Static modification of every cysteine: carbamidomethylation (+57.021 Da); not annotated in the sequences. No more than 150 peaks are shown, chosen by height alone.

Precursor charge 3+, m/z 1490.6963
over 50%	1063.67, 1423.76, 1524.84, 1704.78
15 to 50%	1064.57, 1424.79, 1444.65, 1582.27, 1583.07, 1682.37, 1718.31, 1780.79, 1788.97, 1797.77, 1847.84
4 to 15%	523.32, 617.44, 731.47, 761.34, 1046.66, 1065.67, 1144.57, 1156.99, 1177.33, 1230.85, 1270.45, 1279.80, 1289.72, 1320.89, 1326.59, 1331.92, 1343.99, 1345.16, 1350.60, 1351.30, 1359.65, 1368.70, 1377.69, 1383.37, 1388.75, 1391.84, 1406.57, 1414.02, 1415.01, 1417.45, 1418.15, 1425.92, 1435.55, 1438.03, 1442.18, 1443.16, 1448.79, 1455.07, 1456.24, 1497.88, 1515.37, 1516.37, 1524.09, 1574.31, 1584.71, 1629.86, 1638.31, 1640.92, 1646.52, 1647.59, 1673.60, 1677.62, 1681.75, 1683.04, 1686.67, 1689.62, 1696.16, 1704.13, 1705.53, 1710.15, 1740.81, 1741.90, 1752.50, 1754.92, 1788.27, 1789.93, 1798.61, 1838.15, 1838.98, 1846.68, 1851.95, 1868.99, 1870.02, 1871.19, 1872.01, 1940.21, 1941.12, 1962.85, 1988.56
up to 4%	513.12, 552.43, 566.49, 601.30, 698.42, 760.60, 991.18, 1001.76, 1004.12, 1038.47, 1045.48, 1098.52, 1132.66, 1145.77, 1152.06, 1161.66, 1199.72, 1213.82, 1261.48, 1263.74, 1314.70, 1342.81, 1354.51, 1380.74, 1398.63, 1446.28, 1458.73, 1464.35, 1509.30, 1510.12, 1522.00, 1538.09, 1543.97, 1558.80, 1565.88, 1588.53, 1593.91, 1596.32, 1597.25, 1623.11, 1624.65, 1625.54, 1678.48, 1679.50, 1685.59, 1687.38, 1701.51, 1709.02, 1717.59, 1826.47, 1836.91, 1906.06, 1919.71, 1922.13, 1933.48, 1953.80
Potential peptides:
1. GYSLGNWVCAAKFESNFNTQATNRNTDGSTDYGILQINSR (90%)
PTMs: only the fixed ones
Molecular formula: C191H289N57O66S
Monoisotopic mass: 4469.0731 Da
Mass error: -1.3 ppm
Bond coverage: 12 of 39
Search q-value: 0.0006
From protein: Lysozyme C (LYZ, P00698)
Location: 40-79
Protein's organism: Gallus gallus
Precursor neutral mass: 4469.067 Da
Order not fixed by the main ion series: G1-Y2, S3-G5, W7-V8, C9-A10, F13-E14, S15-F17, N18-D27, G28-D31, Y32-L35, Q36-R40
Annotated peaks:
y13	1423.76
y9	1063.67
y13 iso1	1424.79
y26++	1444.65
y9 iso1	1064.57
y32++	1797.77
y28++	1582.27
b27++	1524.09
y30++	1681.75
y35+++	1331.92
y29++	1646.52
b27-H2O++	1515.37
y38+++	1417.45
y34++	1940.21
y9-NH3	1046.66
b12-H2O	1289.72
b31++	1704.13
y23++	1270.45
y5	617.44

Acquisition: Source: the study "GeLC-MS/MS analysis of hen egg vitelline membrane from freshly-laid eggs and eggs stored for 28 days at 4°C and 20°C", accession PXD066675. organism=Gallus gallus. The study asks how the proteome of the hen egg vitelline membrane changes during 28 days of egg storage at 4 °C and at 20 °C. Membranes from freshly laid eggs and from stored eggs were pooled (six pools of four eggs per condition) and analysed by label-free GeLC-MS/MS in technical triplicate. Experimental condition: strain: Lohmann Tradition laying hens; material: egg vitelline membrane; time: 28 days storage; treatment: storage at 4 °C. The protease here was trypsin. Measurements were performed with LTQ Orbitrap Velos as the instrument. MS2 resolution: low (0.5 m/z tolerance).